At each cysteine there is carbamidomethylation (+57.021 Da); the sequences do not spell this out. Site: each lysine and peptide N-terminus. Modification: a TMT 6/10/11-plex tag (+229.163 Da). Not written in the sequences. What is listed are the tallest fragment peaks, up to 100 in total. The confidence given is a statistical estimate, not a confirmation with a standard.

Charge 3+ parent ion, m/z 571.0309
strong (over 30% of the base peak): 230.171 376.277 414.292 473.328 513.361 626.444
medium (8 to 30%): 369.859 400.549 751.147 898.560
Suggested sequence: ALVLNGTLVQPK
Estimated confidence: 99%
Formula: C73[13C]8H141N17[15N]2O20
Calculated monoisotopic mass: 1710.0809 Da
Intensity explained: 93%
Bond coverage: 6 of 11
Residues the ladder does not order: A1-L2, N5-T7, L8-Q10
Peak annotations:
b3 513.361
y2 473.328
y1 376.277
cleaved tag 230.171
b4 626.444
b2 414.292
b7 898.560

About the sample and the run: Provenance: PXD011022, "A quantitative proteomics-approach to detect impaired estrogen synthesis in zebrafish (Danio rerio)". This one is from Danio rerio. Sample conditions: material: testis; time: 21 days exposure. Digestion of the proteins employed trypsin. Which instrument? Q Exactive.